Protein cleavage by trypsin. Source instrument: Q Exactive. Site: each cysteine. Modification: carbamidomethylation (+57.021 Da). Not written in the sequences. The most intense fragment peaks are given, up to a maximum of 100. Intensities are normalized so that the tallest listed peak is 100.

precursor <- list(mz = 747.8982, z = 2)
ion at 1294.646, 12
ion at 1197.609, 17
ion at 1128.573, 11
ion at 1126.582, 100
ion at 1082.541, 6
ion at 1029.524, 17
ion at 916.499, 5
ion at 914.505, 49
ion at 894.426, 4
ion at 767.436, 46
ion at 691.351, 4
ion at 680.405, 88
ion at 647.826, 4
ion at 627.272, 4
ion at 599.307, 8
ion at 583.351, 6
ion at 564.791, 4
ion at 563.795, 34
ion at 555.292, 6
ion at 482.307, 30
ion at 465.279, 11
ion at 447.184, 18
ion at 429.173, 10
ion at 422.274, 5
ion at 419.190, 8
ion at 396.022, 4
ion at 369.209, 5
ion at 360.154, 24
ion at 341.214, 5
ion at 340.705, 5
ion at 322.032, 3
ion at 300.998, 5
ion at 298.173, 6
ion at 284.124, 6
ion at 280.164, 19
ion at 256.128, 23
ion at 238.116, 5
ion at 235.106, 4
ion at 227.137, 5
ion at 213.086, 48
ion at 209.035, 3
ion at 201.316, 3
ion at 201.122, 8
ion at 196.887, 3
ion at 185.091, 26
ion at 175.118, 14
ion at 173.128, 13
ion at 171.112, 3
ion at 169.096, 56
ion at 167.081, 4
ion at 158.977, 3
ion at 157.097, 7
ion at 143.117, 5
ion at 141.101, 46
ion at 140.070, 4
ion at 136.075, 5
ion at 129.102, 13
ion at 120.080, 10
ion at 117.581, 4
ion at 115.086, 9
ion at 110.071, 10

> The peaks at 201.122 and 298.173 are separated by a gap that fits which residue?
The spacing of 97.051 matches proline (P), whose residue mass is 97.053.

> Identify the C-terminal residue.
R, arginine.

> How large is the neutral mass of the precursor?
First m/z − 1.00728, then × 2: 1493.782 Da.

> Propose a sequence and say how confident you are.
1. LSPAPDFSPTPPLR (confidence 99%)

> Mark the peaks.
ion	m/z
Imm-F	120.08
internal-PA-CO	141.10
internal-SP-CO	157.10
internal-SP-H2O	167.08
internal-PA	169.10
a2	173.13
y1	175.12
internal-SP	185.09
b2	201.12
internal-PD	213.09
internal-FS	235.11
internal-SPA-H2O	238.12
internal-SPA	256.13
b3-H2O	280.16
internal-APD	284.12
b3	298.17
a4	341.21
internal-PDF	360.15
b4	369.21
internal-PDFS	447.18
y4-NH3	465.28
y4	482.31
y10^2	563.80
y5	583.35
y11^2	599.31
y6	680.41
y13^2	691.35
y7	767.44
b9-H2O	894.43
y8	914.51
y9	1029.52
y10	1126.58
y11	1197.61

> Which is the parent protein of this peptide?
Squalene--hopene cyclase (shc, A0A0K2G895), residues 23 to 36.

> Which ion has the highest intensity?
m/z 1126.582 is identified as y10, representing the last 10 residues (PDFSPTPPLR), charge 1+.

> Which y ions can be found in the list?
y1, y4, y5, y6, y7, y8, y9, y10, y11 and y13.